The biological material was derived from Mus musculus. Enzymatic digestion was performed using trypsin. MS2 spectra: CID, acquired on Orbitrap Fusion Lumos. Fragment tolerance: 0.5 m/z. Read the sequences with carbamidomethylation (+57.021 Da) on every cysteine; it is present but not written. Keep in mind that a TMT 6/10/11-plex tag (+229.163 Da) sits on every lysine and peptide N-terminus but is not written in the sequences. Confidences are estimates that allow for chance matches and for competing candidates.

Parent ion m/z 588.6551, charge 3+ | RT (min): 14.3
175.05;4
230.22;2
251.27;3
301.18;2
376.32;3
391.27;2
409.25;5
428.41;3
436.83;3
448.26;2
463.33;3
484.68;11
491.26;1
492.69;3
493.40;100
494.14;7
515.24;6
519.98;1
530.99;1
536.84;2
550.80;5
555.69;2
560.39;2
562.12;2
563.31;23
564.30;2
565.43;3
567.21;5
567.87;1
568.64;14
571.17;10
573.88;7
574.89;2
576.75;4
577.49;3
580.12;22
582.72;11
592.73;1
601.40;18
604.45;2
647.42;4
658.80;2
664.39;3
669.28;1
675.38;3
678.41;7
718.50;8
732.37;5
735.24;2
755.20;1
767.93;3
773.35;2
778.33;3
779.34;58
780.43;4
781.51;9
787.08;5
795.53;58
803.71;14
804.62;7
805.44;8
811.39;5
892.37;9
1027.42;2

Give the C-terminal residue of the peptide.
Arginine, R.

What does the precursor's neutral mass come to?
It comes to 1762.943 Da, via (m/z − 1.00728) × 3.

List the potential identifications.
AFDTDIHAVRPHR
Reliability: 0.99

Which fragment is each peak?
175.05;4 y1
230.22;2 ?
251.27;3 ?
301.18;2 ?
376.32;3 ?
391.27;2 ?
409.25;5 y3
428.41;3 ?
436.83;3 y7^2+
448.26;2 ?
463.33;3 ?
484.68;11 ?
491.26;1 ?
492.69;3 ?
493.40;100 y8^2+
494.14;7 ?
515.24;6 b7^2+
519.98;1 ?
530.99;1 ?
536.84;2 ?
550.80;5 ?
555.69;2 ?
560.39;2 ?
562.12;2 ?
563.31;23 b3
564.30;2 b3 iso1
565.43;3 y4
567.21;5 ?
567.87;1 ?
568.64;14 ?
571.17;10 ?
573.88;7 ?
574.89;2 ?
576.75;4 ?
577.49;3 ?
580.12;22 ?
582.72;11 parent-H2O^3+
592.73;1 ?
601.40;18 y10^2+
604.45;2 ?
647.42;4 ?
658.80;2 ?
664.39;3 ?
669.28;1 ?
675.38;3 ?
678.41;7 b10^2+
718.50;8 ?
732.37;5 y12^2+
735.24;2 ?
755.20;1 ?
767.93;3 ?
773.35;2 ?
778.33;3 ?
779.34;58 b5
780.43;4 b5 iso1
781.51;9 ?
787.08;5 ?
795.53;58 b12^2+
803.71;14 ?
804.62;7 ?
805.44;8 ?
811.39;5 ?
892.37;9 b6
1027.42;2 ?